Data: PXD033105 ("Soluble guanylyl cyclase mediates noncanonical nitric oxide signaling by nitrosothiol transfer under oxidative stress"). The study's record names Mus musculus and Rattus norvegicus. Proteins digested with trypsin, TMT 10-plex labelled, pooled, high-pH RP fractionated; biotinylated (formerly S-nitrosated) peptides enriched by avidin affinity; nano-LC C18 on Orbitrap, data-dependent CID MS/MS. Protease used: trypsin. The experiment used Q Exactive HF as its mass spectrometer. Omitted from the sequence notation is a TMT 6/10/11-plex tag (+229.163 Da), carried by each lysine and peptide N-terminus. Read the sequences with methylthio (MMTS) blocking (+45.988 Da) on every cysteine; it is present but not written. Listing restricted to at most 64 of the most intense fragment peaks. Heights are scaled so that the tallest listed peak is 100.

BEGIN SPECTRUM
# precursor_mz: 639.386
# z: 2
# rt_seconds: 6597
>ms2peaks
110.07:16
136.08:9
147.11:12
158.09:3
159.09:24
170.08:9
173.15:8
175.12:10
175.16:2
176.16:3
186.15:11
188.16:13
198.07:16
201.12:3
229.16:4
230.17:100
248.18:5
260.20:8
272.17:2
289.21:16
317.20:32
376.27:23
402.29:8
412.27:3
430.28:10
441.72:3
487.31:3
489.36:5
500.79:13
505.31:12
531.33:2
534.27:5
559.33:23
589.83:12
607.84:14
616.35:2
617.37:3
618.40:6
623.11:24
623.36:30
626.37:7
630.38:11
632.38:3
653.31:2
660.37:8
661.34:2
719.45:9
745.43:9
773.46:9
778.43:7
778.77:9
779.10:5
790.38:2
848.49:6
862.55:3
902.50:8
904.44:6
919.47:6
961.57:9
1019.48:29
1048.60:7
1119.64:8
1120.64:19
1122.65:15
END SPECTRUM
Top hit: SLTEIEK
Probability correct: 0.95
Chemical formula: C51[13C]8H102N10[15N]2O18; Monoisotopic mass: 1276.7644 Da; Residues whose order the peaks leave open: none
Annotation: intact tag 230.17 | a1 289.21 | b1 317.20 | y1 376.27 | a2 402.29 | b2-18 412.27 | b2 430.28 | y2-18 487.31 | y2 505.31 | b3 531.33 | y3 618.40 | p-18^2+ 630.38 | a4 632.38 | b4 660.37 | b5 773.46 | y5 848.49 | b6 902.50 | y6 961.57